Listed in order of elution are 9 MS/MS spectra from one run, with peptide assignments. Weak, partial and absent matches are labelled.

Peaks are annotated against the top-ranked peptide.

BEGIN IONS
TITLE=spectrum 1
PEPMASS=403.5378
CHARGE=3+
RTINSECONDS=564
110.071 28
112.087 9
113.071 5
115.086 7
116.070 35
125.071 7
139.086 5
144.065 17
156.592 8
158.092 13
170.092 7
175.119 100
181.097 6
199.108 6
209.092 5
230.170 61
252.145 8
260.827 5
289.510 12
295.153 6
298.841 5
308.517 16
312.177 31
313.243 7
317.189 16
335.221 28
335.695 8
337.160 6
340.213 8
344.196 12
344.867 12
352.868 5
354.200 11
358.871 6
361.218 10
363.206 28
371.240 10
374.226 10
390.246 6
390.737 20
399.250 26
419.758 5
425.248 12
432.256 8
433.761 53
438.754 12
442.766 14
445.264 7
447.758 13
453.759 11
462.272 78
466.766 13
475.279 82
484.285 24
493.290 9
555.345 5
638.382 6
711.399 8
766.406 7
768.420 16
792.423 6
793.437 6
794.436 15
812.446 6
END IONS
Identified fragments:
175.119  y1
312.177  y2
156.592  y2(2+)
335.221  y3(2+)
399.250  y4(2+)
144.065  b1
158.092  y1-NH3
295.153  y2-NH3
390.737  y4-NH3(2+)
433.761  y5-H3PO4(2+)
484.285  y6-H3PO4(2+)
116.070  a1
110.071  imm. H
112.087  imm. R-NH3
230.170  cleaved tag
Leading candidate: [Acetyl]-TTS[Phospho]QK[TMT6plex]HR
Estimated confidence: 80%
Also possible: [Acetyl]-TT[Phospho]SQK[TMT6plex]HR (15%)
The fragments leave the site open.
Organism: Homo sapiens

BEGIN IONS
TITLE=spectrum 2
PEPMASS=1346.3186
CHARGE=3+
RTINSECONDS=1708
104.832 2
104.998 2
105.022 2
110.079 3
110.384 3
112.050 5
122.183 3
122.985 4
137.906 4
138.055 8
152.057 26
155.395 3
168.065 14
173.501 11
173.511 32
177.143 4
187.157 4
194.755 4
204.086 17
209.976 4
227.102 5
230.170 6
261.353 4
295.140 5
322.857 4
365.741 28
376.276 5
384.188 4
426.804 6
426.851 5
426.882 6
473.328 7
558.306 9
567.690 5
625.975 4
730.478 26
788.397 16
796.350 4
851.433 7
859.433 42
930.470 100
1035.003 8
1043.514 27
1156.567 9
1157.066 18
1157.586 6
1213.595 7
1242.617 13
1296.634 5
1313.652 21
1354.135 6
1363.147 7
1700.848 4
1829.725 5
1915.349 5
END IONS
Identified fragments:
376.276  y1
473.328  y2
730.478  y4
365.741  y4(2+)
851.433  y13(2+)
1043.514  y17(2+)
1156.567  y19(2+)
558.306  b3
788.397  b5
859.433  b6
930.470  b7
1242.617  b10
1313.652  b11
1035.003  y17-NH3(2+)
1354.135  y23-NH3(2+)
1296.634  b11-NH3
227.102  internal EP
384.188  internal APSQ
230.170  cleaved tag
1157.066  y19(2+)+i
Leading candidate: [TMT6plex]-AQETEAAPSQAPADEPEPESAAAQSQENQDTRPK[TMT6plex]
Estimated confidence: 90%
Monoisotopic mass: 4035.9299 Da
Organism: Homo sapiens

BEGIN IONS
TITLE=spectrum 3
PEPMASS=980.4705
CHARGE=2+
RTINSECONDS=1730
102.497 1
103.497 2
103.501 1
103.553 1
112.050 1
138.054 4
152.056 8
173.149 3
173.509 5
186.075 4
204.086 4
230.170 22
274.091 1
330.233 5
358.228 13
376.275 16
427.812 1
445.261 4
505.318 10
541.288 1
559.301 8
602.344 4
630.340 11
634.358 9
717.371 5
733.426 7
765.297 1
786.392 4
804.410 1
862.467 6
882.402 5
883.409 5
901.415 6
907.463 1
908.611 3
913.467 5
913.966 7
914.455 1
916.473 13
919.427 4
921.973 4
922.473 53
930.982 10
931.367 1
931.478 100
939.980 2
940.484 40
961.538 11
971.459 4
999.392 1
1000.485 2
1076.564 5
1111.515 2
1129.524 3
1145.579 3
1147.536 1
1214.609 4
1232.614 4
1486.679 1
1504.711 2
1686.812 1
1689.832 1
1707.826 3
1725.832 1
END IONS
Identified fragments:
376.275  y1
505.318  y2
634.358  y3
733.426  y4
862.467  y5
961.538  y6
1076.564  y7
358.228  b1
445.261  b2
559.301  b3
630.340  b4
717.371  b5
999.392  b7
1145.579  y8-H3PO4
1232.614  y9-H3PO4
541.288  b3-H2O
786.392  b6-H3PO4
901.415  b7-H3PO4
1000.485  b8-H3PO4
1129.524  b9-H3PO4
1486.679  b12-H3PO4
330.233  a1
602.344  a4
931.478  precursor-H3PO4(2+)
971.459  precursor-H2O(2+)
230.170  cleaved tag
Leading candidate: [TMT6plex]-QSNASS[Phospho]DVEVEEK[TMT6plex]
Estimated confidence: 98%
Monoisotopic mass: 1958.9240 Da
Organism: Homo sapiens

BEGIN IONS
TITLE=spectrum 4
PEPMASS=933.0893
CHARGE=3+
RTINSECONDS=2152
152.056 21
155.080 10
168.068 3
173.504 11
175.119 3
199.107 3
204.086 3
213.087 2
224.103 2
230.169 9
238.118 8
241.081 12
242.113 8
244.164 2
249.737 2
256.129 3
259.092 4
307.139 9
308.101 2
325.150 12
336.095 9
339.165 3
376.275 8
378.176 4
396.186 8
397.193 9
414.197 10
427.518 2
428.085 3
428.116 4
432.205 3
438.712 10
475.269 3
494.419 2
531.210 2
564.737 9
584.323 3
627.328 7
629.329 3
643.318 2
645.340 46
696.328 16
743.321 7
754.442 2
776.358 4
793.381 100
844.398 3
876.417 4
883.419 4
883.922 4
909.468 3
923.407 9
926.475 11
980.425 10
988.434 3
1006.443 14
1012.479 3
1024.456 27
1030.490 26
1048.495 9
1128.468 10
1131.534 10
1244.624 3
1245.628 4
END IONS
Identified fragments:
175.119  y1
696.328  y6
793.381  y7
397.193  y7(2+)
1128.468  y10
564.737  y10(2+)
475.269  b3
743.321  b5
776.358  y7-NH3
876.417  y8-H3PO4
438.712  y8-H3PO4(2+)
1030.490  y10-H3PO4
1131.534  y11-H3PO4
1244.624  y12-H3PO4
645.340  b5-H3PO4
923.407  b7-H2O
1024.456  b8-H2O
155.080  internal PG
199.107  internal PT
224.103  internal PGS-H2O
238.118  internal TPG-H2O
242.113  internal PGS
256.129  internal TPG
336.095  internal PGT[Phospho]
414.197  internal PGSTA
230.169  cleaved tag
1245.628  y12-H3PO4+i
Leading candidate: [TMT6plex]-SGTST[Phospho]PTTPGSTAITPGT[Phospho]PPSYSSR
Estimated confidence: 45%
Also possible: [TMT6plex]-SGTS[Phospho]TPTTPGSTAITPGT[Phospho]PPSYSSR (40%)
The fragments leave the site open.
Organism: Homo sapiens

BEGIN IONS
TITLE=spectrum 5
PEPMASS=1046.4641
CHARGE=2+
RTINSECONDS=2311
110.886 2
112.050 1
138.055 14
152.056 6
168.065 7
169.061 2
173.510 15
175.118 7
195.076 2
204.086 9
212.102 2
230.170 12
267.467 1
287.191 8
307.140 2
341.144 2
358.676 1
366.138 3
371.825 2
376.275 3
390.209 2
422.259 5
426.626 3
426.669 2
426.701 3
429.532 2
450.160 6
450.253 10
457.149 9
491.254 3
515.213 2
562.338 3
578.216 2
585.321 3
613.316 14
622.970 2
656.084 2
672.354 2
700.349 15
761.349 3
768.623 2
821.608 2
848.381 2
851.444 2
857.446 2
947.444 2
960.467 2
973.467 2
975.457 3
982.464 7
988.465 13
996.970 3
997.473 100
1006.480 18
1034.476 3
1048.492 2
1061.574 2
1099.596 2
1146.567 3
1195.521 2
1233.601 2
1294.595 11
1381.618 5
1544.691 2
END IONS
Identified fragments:
175.118  y1
390.209  y4
491.254  y5
287.191  b1
450.253  b2
613.316  b3
700.349  b4
960.467  b6
1146.567  b8
1233.601  b9
761.349  y9-H3PO4
848.381  y10-H3PO4
947.444  y11-H3PO4
1034.476  y12-H3PO4
1294.595  y14-H3PO4
1381.618  y15-H3PO4
1544.691  y16-H3PO4
422.259  a2
585.321  a3
672.354  a4
997.473  precursor-H3PO4(2+)
230.170  cleaved tag
Leading candidate: [TMT6plex]-GYYSPYSVSGS[Phospho]GSTAGSR
Estimated confidence: 50%
Also possible: [TMT6plex]-GYYSPYSVSGSGS[Phospho]TAGSR (45%)
The fragments leave the site open.
Organism: Homo sapiens

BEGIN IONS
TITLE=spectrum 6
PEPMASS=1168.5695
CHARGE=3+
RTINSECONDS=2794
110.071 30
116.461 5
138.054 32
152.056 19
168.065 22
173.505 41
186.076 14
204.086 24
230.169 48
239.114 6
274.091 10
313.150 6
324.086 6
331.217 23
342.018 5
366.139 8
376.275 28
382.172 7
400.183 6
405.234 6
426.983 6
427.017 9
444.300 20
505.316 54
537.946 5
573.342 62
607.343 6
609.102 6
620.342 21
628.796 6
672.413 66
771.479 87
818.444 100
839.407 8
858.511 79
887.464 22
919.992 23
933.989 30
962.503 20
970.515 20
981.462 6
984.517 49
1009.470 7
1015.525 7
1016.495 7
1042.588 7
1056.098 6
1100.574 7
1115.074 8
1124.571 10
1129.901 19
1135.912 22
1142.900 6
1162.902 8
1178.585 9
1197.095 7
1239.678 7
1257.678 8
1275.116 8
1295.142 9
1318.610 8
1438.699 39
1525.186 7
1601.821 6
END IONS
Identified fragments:
376.275  y1
505.316  y2
620.342  y3
818.444  y5
331.217  b1
444.300  b2
573.342  b3
672.413  b4
771.479  b5
858.511  b6
1042.588  b8
1257.678  b10
933.989  b17(2+)
984.517  b18(2+)
887.464  y6-H3PO4
1015.525  y7-H3PO4
1178.585  y8-H3PO4
1438.699  y10-H3PO4
1239.678  b10-H2O
1135.912  precursor-H3PO4(3+)
1162.902  precursor-NH3(3+)
239.114  internal HT
313.150  internal PSQ
400.183  internal SPSQ
110.071  imm. H
230.169  cleaved tag
Leading candidate: [TMT6plex]-TLEVVSPSQSVTGSAGHTPYYQS[Phospho]PTDEK[TMT6plex]
Estimated confidence: 99%
Monoisotopic mass: 3502.6911 Da
Organism: Homo sapiens

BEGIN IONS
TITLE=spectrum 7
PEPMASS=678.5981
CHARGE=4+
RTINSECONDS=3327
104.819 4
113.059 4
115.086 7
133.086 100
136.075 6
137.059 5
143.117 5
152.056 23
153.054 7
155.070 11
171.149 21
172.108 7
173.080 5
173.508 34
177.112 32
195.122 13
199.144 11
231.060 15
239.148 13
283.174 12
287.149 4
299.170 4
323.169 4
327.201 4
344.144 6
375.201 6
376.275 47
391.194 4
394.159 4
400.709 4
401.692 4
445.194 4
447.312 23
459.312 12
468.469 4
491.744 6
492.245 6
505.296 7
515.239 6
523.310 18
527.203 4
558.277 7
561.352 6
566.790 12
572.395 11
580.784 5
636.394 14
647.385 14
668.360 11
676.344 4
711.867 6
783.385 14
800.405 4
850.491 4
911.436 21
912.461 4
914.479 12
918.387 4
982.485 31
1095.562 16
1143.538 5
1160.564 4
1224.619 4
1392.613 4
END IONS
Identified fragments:
376.275  y1
447.312  y2
561.352  y3
505.296  b2
668.360  b3
783.385  b4
911.436  b5
982.485  b6
1095.562  b7
299.170  internal QAV
136.075  imm. Y
Leading candidate: [TMT6plex]-QFYDQALQQAVVDDDANNAK[TMT6plex]
Estimated confidence: 90%
Monoisotopic mass: 2710.3604 Da
Organism: Homo sapiens

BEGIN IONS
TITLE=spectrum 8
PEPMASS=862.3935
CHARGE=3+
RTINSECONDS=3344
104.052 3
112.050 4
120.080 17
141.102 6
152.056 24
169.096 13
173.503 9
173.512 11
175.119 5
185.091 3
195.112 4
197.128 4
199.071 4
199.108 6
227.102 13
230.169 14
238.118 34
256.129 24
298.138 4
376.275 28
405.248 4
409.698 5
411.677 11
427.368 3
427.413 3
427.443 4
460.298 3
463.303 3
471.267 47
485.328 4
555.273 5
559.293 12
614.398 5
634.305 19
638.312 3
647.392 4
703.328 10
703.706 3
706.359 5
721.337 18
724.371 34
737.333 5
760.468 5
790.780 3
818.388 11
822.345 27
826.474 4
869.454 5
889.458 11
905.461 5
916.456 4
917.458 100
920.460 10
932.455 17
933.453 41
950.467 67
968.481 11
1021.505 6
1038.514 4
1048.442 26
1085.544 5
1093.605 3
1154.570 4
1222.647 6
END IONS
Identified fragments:
175.119  y1
471.267  y5
822.345  y8
411.677  y8(2+)
1048.442  y10
634.305  b4
721.337  b5
818.388  b6
917.458  b7
1085.544  b9
724.371  y8-H3PO4
950.467  y10-H3PO4
1021.505  y11-H3PO4
737.333  y15-H3PO4(2+)
703.328  b5-H2O
1154.570  b10-H2O
889.458  a7
141.102  internal PA-CO
169.096  internal PA
185.091  internal SP
197.128  internal PV
199.108  internal PE-CO
227.102  internal PE
238.118  internal PAS-H2O
256.129  internal PAS
298.138  internal APE
104.052  imm. M
120.080  imm. F
230.169  cleaved tag
Leading candidate: [TMT6plex]-SAMDSPVPASM[Oxidation]FAPEPSS[Phospho]PGAAR
Estimated confidence: 90%
Also possible: [TMT6plex]-SAMDSPVPASM[Oxidation]FAPEPS[Phospho]SPGAAR (10%)
The fragments leave the site open.
Monoisotopic mass: 2584.1542 Da
Organism: Homo sapiens

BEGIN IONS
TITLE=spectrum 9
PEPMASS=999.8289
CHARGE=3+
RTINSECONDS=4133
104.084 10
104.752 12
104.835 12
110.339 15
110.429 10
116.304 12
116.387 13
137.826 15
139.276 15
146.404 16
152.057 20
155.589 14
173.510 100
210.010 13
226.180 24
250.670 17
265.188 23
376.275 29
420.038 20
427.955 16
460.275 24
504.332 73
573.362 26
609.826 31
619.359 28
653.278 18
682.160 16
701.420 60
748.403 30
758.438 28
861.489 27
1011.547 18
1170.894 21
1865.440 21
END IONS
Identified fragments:
376.275  y1
504.332  y2
619.359  y3
748.403  y4
861.489  y5
460.275  b2
573.362  b3
701.420  b4
758.438  b5
1011.547  b8-H3PO4
Leading candidate: [TMT6plex]-MVIQGPSS[Phospho]PQGEAMVTDVLEDQK[TMT6plex]
Estimated confidence: 65%
Also possible: [TMT6plex]-MVIQGPS[Phospho]SPQGEAMVTDVLEDQK[TMT6plex] (20%)
The fragments leave the site open.
Organism: Homo sapiens

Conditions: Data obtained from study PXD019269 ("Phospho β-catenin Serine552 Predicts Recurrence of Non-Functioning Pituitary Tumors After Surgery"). Sample species: Homo sapiens. Phosphoproteomic comparison of non-functioning pituitary neuroendocrine tumours grouped as non-invasive/non-recurrent, invasive and recurrent, aiming to find phosphorylation markers of recurrence after surgery. Tumour lysates were pooled per subgroup, TMT 4-plex labelled, combined, fractionated into 12 fractions and each fraction run in duplicate. Sample conditions: material: pituitary tumour tissue; clinical group: non-functioning pituitary tumour; extract: TiO2 phosphopeptide enrichment; tmt channels: non-invasive/non-recurrent (126), invasive (127, 129), recurrent (130); fraction: bRPLC fraction 3. The digestion used trypsin. Setup: LTQ Orbitrap, HCD.